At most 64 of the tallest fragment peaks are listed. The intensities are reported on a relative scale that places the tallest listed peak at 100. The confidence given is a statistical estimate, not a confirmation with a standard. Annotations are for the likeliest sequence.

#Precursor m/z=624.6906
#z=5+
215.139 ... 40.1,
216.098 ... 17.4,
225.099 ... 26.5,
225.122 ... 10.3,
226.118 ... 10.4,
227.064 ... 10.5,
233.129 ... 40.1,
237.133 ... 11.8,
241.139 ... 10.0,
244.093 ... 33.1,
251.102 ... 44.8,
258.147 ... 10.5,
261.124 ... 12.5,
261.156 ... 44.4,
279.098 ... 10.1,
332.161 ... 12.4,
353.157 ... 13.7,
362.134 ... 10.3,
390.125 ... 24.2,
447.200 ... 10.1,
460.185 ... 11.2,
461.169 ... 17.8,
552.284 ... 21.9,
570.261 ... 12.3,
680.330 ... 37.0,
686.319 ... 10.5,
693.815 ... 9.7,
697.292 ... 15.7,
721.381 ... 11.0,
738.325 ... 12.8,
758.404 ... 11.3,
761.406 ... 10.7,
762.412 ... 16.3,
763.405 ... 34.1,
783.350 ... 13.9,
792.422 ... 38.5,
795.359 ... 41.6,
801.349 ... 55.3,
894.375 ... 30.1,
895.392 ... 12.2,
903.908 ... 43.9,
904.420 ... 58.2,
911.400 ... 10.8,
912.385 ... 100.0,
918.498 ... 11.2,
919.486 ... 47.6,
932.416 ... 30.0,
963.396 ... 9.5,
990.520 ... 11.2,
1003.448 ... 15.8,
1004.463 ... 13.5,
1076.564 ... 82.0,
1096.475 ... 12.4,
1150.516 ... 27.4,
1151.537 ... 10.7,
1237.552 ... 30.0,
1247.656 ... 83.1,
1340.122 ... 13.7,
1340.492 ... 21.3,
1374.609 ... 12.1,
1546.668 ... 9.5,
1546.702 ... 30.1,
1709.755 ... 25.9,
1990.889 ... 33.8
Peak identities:
* 261.156 = y2
* 680.330 = y5
* 795.359 = y6
* 932.416 = y7
* 1003.448 = y8
* 1150.516 = y9
* 1237.552 = y10
* 1374.609 = y11
* 738.325 = y12^2+
* 1546.702 = y13
* 1709.755 = y14
* 903.908 = y15^2+
* 1990.889 = y17
* 332.161 = y5-NH3^2+
* 895.392 = y15-NH3^2+
* 353.157 = internal HSQ
* 570.261 = internal PYATH
Top candidate: SLQDYAVHSQPSPYATHSFAHDQYQNK
Certainty: 99%
Modifications: none
Theoretical neutral mass: 3118.4169 Da
Precursor error: -0.1 ppm
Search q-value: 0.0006
Measured neutral mass: 3118.417 Da

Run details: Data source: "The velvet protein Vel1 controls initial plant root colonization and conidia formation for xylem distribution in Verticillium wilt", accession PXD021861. Species sampled: Verticillium dahliae JR2. Recorded for this sample: strain: JR2; material: mycelium; medium: potato dextrose medium; time: 72 h growth; extract: GFP-Trap affinity pull-down. Enzymatic digestion was performed using trypsin. The instrument in this experiment was Q Exactive HF. Processing: isotope clusters collapsed and converted to charge 1; other peaks left as measured.